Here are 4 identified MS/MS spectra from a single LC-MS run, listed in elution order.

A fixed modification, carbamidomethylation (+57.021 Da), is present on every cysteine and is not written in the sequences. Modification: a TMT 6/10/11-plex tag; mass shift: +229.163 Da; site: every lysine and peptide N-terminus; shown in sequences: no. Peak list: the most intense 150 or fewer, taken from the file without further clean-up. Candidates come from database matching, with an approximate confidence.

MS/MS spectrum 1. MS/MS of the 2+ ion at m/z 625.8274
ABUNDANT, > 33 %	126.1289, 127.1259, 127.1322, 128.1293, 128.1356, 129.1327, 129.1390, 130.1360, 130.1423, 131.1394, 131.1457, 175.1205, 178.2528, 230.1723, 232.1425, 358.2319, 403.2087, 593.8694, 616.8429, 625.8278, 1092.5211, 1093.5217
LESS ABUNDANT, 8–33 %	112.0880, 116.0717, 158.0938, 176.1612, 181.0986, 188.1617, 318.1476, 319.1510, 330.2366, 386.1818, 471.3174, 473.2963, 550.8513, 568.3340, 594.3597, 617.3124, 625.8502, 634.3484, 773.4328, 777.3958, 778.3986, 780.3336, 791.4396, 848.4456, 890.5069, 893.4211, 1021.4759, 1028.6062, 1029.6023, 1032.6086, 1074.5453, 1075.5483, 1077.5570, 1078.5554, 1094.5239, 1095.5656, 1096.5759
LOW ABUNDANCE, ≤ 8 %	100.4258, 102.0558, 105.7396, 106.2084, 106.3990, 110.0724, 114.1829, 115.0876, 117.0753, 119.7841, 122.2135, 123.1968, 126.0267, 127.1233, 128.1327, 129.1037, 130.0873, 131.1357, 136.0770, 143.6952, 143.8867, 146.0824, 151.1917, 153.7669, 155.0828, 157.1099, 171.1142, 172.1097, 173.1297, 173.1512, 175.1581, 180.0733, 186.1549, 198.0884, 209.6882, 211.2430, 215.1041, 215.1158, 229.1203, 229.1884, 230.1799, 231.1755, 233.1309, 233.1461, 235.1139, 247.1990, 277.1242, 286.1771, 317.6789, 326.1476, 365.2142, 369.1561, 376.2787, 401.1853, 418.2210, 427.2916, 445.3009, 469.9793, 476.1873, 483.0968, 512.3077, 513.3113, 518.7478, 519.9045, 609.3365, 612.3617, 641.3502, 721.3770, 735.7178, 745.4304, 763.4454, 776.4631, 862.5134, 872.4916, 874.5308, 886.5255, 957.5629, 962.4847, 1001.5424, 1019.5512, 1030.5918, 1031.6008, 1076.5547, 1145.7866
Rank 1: QIM(diox)VDNNR (prob. 90%)
Fragment annotation: R-NH3 immonium at 112.0880 | tag reporter at 126.1289 | tag reporter at 127.1233 | tag reporter at 127.1259 | tag reporter at 127.1322 | tag reporter at 128.1293 | tag reporter at 128.1327 | tag reporter at 128.1356 | tag reporter at 129.1327 | tag reporter at 129.1390 | tag reporter at 130.1360 | tag reporter at 130.1423 | tag reporter at 131.1357 | tag reporter at 131.1394 | tag reporter at 131.1457 | y1-H2O at 157.1099 | y1-NH3 at 158.0938 | y1 at 175.1205 | tag ion at 230.1723 | tag ion+i at 231.1755 | a1 at 330.2366 | b1 at 358.2319 | y3-NH3 at 386.1818 | y3 at 403.2087 | b2 at 471.3174 | precursor²⁺ at 625.8278 | b3 at 634.3484 | y6 at 780.3336 | b5 at 848.4456 | y7 at 893.4211 | b6 at 962.4847

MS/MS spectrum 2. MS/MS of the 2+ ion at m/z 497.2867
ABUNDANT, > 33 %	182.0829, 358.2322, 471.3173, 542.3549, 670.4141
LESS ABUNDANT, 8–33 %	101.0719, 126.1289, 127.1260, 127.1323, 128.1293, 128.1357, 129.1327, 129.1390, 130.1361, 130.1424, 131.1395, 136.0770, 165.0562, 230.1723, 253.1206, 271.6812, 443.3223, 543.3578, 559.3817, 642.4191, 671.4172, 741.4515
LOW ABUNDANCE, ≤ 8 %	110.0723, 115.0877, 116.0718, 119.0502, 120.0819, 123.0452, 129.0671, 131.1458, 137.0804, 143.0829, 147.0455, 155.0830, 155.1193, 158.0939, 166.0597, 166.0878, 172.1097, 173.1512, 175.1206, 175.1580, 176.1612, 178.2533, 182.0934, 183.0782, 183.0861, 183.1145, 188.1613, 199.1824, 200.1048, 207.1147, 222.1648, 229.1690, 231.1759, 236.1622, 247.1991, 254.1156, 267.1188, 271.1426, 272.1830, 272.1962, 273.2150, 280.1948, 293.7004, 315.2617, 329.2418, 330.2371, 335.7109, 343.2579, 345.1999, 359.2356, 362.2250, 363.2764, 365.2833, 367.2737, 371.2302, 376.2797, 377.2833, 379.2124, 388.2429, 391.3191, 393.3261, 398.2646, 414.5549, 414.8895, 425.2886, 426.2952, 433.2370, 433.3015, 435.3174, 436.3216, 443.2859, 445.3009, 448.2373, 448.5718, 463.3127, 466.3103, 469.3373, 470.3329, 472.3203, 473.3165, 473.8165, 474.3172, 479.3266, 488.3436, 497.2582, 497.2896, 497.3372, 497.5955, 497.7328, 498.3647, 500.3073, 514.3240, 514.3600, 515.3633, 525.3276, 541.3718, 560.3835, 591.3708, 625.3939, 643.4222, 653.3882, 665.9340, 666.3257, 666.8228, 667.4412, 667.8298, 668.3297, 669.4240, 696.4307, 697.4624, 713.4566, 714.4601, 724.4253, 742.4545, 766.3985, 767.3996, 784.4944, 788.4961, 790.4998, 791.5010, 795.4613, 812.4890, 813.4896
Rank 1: QLAQAAY (prob. 99%)
Fragment annotation: Q immonium at 101.0719 | internal AA-CO at 115.0877 | tag reporter at 126.1289 | tag reporter at 127.1260 | tag reporter at 127.1323 | tag reporter at 128.1293 | tag reporter at 128.1357 | tag reporter at 129.1327 | tag reporter at 129.1390 | tag reporter at 130.1361 | tag reporter at 130.1424 | tag reporter at 131.1395 | tag reporter at 131.1458 | Y immonium at 136.0770 | Y immonium+i at 137.0804 | internal AA at 143.0829 | internal AQ-CO at 172.1097 | y1 at 182.0829 | y1+i at 183.0861 | internal AQ at 200.1048 | tag ion at 230.1723 | tag ion+i at 231.1759 | y2 at 253.1206 | internal AQA at 271.1426 | a1 at 330.2371 | b1 at 358.2322 | b1+i at 359.2356 | a2 at 443.3223 | b2 at 471.3173 | b2+i at 472.3203 | precursor²⁺ at 497.2896 | a3 at 514.3600 | a3+i at 515.3633 | b3-NH3 at 525.3276 | b3 at 542.3549 | b3+i at 543.3578 | a4 at 642.4191 | a4+i at 643.4222 | b4-NH3 at 653.3882 | b4 at 670.4141 | b4+i at 671.4172 | a5 at 713.4566 | a5+i at 714.4601 | b5-NH3 at 724.4253 | b5 at 741.4515 | b5+i at 742.4545 | a6 at 784.4944 | b6-NH3 at 795.4613 | b6 at 812.4890 | b6+i at 813.4896

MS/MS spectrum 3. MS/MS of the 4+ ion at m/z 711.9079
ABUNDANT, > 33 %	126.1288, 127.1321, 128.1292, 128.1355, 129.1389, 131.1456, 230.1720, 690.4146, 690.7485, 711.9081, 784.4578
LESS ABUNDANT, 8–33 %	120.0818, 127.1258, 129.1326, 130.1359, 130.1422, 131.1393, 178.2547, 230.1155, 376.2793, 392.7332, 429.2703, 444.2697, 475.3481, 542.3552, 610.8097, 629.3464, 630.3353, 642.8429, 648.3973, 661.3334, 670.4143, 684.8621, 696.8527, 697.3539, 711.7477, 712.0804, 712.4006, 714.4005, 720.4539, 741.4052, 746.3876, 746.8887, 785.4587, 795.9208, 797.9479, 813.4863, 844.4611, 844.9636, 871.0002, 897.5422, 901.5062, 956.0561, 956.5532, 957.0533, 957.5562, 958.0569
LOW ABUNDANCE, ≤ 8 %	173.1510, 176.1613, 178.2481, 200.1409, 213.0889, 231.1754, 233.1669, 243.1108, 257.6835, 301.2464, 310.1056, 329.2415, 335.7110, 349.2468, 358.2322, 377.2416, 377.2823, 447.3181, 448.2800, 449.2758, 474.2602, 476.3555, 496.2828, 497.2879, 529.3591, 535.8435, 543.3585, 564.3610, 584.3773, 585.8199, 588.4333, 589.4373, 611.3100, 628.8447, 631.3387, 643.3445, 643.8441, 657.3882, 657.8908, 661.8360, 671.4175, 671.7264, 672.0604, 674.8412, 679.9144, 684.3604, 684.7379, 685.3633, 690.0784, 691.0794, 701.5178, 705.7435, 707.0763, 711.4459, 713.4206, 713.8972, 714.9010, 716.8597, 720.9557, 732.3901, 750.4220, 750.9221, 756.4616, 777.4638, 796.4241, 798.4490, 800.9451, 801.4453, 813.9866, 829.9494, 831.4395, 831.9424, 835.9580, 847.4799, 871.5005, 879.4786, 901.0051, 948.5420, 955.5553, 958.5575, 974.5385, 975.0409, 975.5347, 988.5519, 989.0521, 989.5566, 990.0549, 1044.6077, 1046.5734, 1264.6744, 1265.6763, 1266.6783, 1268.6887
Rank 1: QAIQNIFISTADNEKEHAK (prob. 99%)
Fragment annotation: F immonium at 120.0818 | tag reporter at 126.1288 | tag reporter at 127.1258 | tag reporter at 127.1321 | tag reporter at 128.1292 | tag reporter at 128.1355 | tag reporter at 129.1326 | tag reporter at 129.1389 | tag reporter at 130.1359 | tag reporter at 130.1422 | tag reporter at 131.1393 | tag reporter at 131.1456 | tag ion at 230.1720 | tag ion+i at 231.1754 | b1 at 358.2322 | y1 at 376.2793 | y1+i at 377.2823 | b2 at 429.2703 | y2 at 447.3181 | y5²⁺ at 535.8435 | b3 at 542.3552 | b3+i at 543.3585 | y3 at 584.3773 | y7²⁺ at 657.3882 | y7²⁺+i at 657.8908 | b4 at 670.4143 | b4+i at 671.4175 | precursor⁴⁺ at 711.9081 | y9²⁺ at 750.4220 | y9²⁺+i at 750.9221 | a5 at 756.4616 | b5 at 784.4578 | b5+i at 785.4587 | y10²⁺ at 800.9451 | y10²⁺+i at 801.4453 | y11²⁺ at 844.4611 | y11²⁺+i at 844.9636 | b6 at 897.5422 | y12²⁺ at 901.0051 | y12²⁺+i at 901.5062 | y13²⁺ at 974.5385 | y13²⁺+i at 975.0409 | y13²⁺+2i at 975.5347 | b7 at 1044.6077

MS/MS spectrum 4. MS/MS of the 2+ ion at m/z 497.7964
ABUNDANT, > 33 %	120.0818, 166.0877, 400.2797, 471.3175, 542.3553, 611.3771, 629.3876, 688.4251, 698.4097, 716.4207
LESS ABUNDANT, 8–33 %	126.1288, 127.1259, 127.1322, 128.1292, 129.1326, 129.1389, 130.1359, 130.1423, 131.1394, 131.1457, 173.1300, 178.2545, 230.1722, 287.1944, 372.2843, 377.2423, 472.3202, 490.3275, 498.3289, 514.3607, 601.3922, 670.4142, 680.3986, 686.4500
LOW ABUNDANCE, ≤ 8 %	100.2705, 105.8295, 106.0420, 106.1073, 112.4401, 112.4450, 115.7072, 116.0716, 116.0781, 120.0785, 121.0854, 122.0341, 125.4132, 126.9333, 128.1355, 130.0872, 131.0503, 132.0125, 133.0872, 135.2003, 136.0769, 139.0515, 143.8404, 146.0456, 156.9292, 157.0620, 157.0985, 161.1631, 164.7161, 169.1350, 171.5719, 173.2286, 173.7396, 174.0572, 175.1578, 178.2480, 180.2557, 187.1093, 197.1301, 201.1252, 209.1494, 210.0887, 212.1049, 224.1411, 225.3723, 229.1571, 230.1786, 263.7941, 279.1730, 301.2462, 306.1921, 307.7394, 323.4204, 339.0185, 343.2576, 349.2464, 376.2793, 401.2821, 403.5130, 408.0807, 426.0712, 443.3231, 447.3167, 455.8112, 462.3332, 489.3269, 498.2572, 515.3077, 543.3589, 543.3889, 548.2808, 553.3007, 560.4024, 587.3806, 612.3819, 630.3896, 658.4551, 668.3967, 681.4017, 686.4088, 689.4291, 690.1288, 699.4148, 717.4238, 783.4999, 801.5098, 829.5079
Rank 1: GIAASSLF (prob. 99%)
Fragment annotation: F immonium at 120.0818 | F immonium+i at 121.0854 | tag reporter at 126.1288 | tag reporter at 127.1259 | tag reporter at 127.1322 | tag reporter at 128.1292 | tag reporter at 128.1355 | tag reporter at 129.1326 | tag reporter at 129.1389 | tag reporter at 130.1359 | tag reporter at 130.1423 | tag reporter at 131.1394 | tag reporter at 131.1457 | y1 at 166.0877 | internal SL-CO at 173.1300 | internal SL at 201.1252 | tag ion at 230.1722 | y2 at 279.1730 | b1 at 287.1944 | a2 at 372.2843 | b2 at 400.2797 | b2+i at 401.2821 | a3 at 443.3231 | b3 at 471.3175 | b3+i at 472.3202 | a4 at 514.3607 | b4 at 542.3553 | b4+i at 543.3589 | a5 at 601.3922 | b5-H2O at 611.3771 | b5-H2O+i at 612.3819 | b5 at 629.3876 | b5+i at 630.3896 | a6 at 688.4251 | a6+i at 689.4291 | b6-H2O at 698.4097 | b6-H2O+i at 699.4148 | b6 at 716.4207 | b6+i at 717.4238 | a7 at 801.5098 | b7 at 829.5079

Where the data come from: Species sampled: Desulfitobacterium hafniense DCB-2. Experimental condition: strain: DCB-2; material: cells; extract: OFF-Gel peptide fraction; fraction: 06. Protease used: trypsin. Peptides were fragmented with HCD and the spectra were recorded on Orbitrap Fusion Lumos.